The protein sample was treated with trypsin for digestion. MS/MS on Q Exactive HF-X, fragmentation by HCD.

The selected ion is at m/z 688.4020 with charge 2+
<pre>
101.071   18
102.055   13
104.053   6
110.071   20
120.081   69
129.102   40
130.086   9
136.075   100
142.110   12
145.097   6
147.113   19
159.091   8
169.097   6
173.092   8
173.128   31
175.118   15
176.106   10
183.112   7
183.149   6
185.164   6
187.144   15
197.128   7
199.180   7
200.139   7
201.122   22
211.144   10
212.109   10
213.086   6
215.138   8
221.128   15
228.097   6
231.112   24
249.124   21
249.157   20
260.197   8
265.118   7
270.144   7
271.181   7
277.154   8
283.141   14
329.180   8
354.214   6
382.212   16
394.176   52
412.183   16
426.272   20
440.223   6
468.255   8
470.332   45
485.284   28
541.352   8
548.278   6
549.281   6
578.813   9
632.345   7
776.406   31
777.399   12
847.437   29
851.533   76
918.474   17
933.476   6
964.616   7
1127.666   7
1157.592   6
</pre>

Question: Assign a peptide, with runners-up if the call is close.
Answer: FTYLPANVPIIK, probability 0.99

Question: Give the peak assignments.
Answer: immonium Y 136.075 | y8+ 851.533 | immonium F 120.081 | b3-H2O+ 394.176 | y4+ 470.332 | y1-H2O+ 129.102 | b2-H2O+ 231.112 | b2+ 249.124 | int YL-CO 249.157 | y8++ 426.272 | y1+ 147.113 | b3+ 412.183 | a2+ 221.128 | int PAN 283.141 | int LP 211.144 | y1-NH3+ 130.086 | y2+ 260.197 | int YL 277.154 | int VP 197.128 | y9+ 964.616 | int TY 265.118 | y10+ 1127.666 | int LP-CO 183.149 | int PA 169.097

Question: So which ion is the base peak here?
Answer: That's immonium Y at m/z 136.075, in other words the immonium ion of tyrosine.

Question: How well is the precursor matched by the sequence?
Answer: Against the calculated m/z of 688.4028, the error is -1.2 ppm.

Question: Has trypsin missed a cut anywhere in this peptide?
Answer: None were missed.

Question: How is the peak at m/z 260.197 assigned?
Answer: m/z 260.197 is identified as y2+, representing the last 2 residues (IK), charge 1+.